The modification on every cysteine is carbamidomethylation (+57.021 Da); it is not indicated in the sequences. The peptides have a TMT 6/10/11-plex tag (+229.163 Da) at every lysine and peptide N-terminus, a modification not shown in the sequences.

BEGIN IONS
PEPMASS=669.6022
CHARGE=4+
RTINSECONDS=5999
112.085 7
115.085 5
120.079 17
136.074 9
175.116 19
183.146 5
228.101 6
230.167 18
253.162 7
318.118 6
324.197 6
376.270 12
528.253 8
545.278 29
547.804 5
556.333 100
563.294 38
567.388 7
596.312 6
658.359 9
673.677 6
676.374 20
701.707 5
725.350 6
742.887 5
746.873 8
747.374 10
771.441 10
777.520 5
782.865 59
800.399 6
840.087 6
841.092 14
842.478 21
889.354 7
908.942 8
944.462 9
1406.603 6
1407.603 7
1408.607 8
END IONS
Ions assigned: immonium R-NH3 at 112.085; immonium F at 120.079; y1 at 175.116; intact tag at 230.167; y2-NH3 at 318.118; y4-NH3 at 528.253; y4 at 545.278; y9^2 at 556.333; b3 at 563.294; b8^2 at 596.312; y5 at 658.359; b4 at 676.374; b10^2 at 725.350; y12^2 at 742.887; y6 at 771.441; b11^2 at 782.865; y13^2 at 800.399; y7 at 842.478; b13-NH3^2 at 908.942; b14-NH3^2 at 944.462
ID: FGEIPFRDEEDLRALLPLCR [99%]
Formula: C117[13C]4H192N31[15N]O34S | Source protein: Dual specificity protein phosphatase 15 (Dusp15, Q8R4V2) | Protein positions: 154-173 | Order taken from the database: F1-E3, P5-R7, L12-R13, P17-C19

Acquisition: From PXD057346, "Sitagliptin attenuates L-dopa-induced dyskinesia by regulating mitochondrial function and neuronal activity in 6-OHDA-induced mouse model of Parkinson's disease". Biological source: Mus musculus. Experimental condition: run type: fraction series; material: striatum; mixed conditions: vehicle + L-dopa and sitagliptin + L-dopa; fraction: fraction 11. The proteins underwent trypsin digestion. Run on Orbitrap Exploris 240, fragmented with HCD.